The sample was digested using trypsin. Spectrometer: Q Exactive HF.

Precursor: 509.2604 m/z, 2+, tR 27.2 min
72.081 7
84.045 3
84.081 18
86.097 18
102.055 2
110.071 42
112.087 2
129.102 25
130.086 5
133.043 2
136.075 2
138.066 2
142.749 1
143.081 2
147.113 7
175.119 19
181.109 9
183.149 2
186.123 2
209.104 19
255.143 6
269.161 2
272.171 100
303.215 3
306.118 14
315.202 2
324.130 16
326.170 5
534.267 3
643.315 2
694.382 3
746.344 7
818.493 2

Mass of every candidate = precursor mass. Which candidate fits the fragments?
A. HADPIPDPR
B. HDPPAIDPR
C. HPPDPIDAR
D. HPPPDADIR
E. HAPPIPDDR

A

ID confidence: near certain, 99%
Identified fragments: y1 +R at 175.119 | y2 +P at 272.171 | y6 at 694.382 | b2 +HA at 209.104 | b3 +D at 324.130 | b5 +PI at 534.267 | b7 +PD at 746.344 | y2-NH3 at 255.143 | b3-H2O at 306.118 | a2 at 181.109 | int(DPI) at 326.170 | immonium L/I at 86.097 | immonium H at 110.071 | immonium R-NH3 at 112.087